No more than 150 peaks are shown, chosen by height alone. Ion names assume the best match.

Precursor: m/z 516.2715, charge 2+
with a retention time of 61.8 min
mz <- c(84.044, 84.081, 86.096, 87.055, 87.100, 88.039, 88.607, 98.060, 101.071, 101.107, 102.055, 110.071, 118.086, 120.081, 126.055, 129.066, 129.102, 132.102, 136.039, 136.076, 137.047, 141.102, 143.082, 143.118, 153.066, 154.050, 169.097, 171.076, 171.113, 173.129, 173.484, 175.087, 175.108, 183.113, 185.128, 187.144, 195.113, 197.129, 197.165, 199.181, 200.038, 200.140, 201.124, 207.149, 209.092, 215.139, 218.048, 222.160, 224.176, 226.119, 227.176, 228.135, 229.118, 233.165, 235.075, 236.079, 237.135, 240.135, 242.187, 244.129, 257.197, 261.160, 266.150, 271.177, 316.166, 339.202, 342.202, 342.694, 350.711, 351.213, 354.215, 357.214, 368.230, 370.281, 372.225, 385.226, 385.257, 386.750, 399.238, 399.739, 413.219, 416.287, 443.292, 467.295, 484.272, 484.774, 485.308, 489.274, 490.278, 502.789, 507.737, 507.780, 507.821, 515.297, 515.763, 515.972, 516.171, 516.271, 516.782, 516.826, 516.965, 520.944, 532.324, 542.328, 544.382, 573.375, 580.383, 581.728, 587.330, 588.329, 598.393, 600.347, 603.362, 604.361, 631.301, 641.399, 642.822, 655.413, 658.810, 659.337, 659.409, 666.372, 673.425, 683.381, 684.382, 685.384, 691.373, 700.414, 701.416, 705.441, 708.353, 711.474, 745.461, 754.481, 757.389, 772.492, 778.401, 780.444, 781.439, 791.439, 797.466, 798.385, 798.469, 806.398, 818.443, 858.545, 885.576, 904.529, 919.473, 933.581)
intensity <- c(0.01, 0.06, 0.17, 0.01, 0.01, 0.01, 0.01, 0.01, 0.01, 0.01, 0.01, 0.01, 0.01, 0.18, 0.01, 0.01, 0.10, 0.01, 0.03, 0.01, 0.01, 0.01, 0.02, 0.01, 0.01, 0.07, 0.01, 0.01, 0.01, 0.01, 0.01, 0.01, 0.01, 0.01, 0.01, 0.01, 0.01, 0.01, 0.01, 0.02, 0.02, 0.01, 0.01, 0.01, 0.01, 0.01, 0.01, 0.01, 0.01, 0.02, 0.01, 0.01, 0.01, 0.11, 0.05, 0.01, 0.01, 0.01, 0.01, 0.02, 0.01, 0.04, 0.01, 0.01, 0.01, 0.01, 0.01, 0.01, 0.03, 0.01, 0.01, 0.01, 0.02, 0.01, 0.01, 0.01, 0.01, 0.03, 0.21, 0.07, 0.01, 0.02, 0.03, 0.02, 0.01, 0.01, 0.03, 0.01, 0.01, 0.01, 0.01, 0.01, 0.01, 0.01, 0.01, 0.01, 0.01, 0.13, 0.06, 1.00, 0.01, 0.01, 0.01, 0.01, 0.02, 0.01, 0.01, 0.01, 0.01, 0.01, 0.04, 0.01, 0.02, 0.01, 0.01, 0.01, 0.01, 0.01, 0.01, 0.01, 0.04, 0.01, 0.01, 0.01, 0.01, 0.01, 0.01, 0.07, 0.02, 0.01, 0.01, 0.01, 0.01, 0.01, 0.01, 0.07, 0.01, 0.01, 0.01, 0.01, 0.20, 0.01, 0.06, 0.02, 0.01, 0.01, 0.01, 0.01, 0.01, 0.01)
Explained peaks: 132.102 is y1 +L, 385.257 is y3 +PR, 532.324 is y4 +F, 603.362 is y5 +A, 700.414 is y6 +P, 350.711 is y6 2+, 797.466 is y7 +P, 399.238 is y7 2+, 235.075 is b2 +SM[Oxidation], 271.177 is y2-NH3, 368.230 is y3-NH3, 683.381 is y6-NH3, 342.202 is y6-NH3 2+, 780.444 is y7-NH3, 171.076 is b2-CH4SO, 484.272 is precursor-CH4SO 2+, 516.271 is precursor 2+, 141.102 is internal-PA-CO, 169.097 is internal-PA, 195.113 is internal-PP, 266.150 is internal-PPA, 316.166 is internal-PAF, 413.219 is internal-PPAF, 666.372 is internal-PPAFPR, 86.096 is imm. L/I, 120.081 is imm. F, 87.100 is imm. L/I 13C, 236.079 is b2 13C, 351.213 is y6 2+ 13C, 399.739 is y7 2+ 13C, 484.774 is precursor-CH4SO 2+ 13C, 604.361 is y5 13C, 701.416 is y6 13C, 798.469 is y7 13C
Top hit: SM[Oxidation]PPAFPRL, 99%
Mass error: +1.4 ppm
Backbone bonds with an ion: 6 of 8
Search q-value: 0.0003
Protein's organism: Homo sapiens
Further peaks fit a co-eluting peptide: FLLDKKIGV/2 at m/z 516.83, with 118.086 is y1, 175.108 is y2, 261.160 is b2, 416.287 is y4, 489.274 is b4, 544.382 is y5, 659.409 is y6, 745.461 is b6, 772.492 is y7, 858.545 is b7, 885.576 is y8

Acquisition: Taxonomy: Homo sapiens. Sample details: run type: fraction series; strain: SK-N-MC expressing HLA-A*02:01; material: cells; health: Ewing sarcoma; treatment: interferon gamma; dose: 100 IU/mL; time: 24 h; extract: HLA class I peptides (bb7.2 immunoprecipitation); fraction: 4. Peptides analyzed as is, no protease digest. Fragment spectra were generated by HCD and measured on Orbitrap Fusion.